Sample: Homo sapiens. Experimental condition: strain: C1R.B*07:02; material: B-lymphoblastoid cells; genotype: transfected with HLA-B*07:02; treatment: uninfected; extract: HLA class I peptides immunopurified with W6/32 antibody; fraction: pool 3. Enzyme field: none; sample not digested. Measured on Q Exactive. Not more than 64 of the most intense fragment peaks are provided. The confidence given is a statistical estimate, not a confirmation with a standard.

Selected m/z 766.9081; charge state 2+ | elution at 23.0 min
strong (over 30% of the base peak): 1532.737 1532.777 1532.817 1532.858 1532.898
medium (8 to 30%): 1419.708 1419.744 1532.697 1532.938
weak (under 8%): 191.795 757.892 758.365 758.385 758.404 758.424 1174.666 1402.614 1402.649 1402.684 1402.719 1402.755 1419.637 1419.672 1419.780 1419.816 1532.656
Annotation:
1419.708 → y12
1402.684 → y12-NH3
757.892 → precursor-H2O(2+)
758.385 → precursor-NH3(2+)
1532.817 → precursor
Assignment: IPFHSEGRHPRSL
Probability: 60%
Neutral mass: 1531.802 Da